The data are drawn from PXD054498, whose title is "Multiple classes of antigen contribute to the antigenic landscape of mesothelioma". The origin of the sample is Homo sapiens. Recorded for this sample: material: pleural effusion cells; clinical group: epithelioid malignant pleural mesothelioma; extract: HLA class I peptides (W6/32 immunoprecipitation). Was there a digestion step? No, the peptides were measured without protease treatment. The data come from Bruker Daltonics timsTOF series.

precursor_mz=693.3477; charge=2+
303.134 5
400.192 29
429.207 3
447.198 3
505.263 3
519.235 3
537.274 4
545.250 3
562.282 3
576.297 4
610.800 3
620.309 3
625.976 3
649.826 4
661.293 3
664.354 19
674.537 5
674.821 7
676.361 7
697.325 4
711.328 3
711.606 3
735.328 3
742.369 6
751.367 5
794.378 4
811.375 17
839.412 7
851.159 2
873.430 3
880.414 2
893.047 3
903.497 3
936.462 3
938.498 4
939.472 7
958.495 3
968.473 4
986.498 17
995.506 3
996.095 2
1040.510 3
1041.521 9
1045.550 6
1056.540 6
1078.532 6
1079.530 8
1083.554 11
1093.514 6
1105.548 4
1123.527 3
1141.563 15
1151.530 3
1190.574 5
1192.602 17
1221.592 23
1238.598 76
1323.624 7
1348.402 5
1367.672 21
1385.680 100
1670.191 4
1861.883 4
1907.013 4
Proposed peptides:
1) FPTTKTYFPHF, probability 0.99
Calculated monoisotopic mass: 1384.6816 Da | Share of listed intensity explained: 60% | Residues whose order the peaks leave open: none
Assigned peaks:
- y2, 303.13
- y3, 400.19
- b4-H2O, 429.21
- internal-YFPH, 545.25
- y9-H2O++, 562.28
- b10++, 610.80
- b6, 676.36
- y6, 811.38
- b7, 839.41
- y7, 939.47
- a8, 958.50
- b8-H2O, 968.47
- b8, 986.50
- y8, 1040.51
- b9, 1083.55
- y9-H2O, 1123.53
- y9, 1141.56
- y10-NH3, 1221.59
- y10, 1238.60
- p, 1385.68